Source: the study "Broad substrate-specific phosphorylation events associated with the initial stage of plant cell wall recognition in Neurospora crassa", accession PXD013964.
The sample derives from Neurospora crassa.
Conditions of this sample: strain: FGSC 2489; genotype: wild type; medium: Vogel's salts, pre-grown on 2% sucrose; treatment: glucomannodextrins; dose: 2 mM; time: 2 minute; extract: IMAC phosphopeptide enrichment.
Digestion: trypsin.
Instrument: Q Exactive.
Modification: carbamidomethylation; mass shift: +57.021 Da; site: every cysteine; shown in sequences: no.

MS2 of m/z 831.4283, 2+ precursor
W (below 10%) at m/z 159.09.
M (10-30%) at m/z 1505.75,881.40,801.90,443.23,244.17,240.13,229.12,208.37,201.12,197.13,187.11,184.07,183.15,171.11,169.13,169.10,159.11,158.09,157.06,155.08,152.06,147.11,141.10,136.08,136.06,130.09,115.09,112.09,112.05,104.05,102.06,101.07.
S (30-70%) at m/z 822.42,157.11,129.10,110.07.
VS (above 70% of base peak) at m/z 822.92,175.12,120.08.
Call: RPVSIVESCAMASVR
Reliability: possible, 60%
Measured neutral mass: 1660.842 Da
Assignments: immonium E = 102.06, immonium M = 104.05, immonium R-NH3 = 112.09, y1-H2O = 157.11, y1-NH3 = 158.09, y1 = 175.12, precursor-H2O²⁺ = 822.42, precursor-NH3²⁺ = 822.92, y8 = 881.40, y14 = 1505.75